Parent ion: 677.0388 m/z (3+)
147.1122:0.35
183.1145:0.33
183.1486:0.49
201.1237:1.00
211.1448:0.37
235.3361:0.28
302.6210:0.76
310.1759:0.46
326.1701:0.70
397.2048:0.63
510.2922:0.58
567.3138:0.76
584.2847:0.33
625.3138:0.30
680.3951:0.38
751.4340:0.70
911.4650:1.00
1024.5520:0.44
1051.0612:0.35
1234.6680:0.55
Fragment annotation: 147.1122 y1 +K | 310.1759 y2 +Y | 510.2922 y4 +TV | 680.3951 y6 +GI | 751.4340 y7 +A | 911.4650 y8 +C[+57.0215] | 1024.5520 y9 +L | 326.1701 b3 +EVP | 625.3138 b6 +LDA | 201.1237 a2 | 183.1486 internal-PL-CO | 211.1448 internal-PL | 397.2048 internal-PLDA | 567.3138 internal-PLDAVA
Top hit: EVPLDAVAPILC[+57.0215]AGITVYK (0.99)
Mods: carbamidomethylation on C12
Precursor mass error: -1.0 ppm
Species: Aspergillus brasiliensis
Neutral mass: 2028.095 Da

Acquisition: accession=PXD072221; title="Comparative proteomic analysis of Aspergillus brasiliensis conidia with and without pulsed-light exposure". Species sampled: Aspergillus brasiliensis CBS 101740. The sample: strain: CBS 101740; material: conidia; treatment: untreated control; dose: 0 J/cm2. Peptides were produced with trypsin as the protease. The mass spectrometer was Q Exactive HF.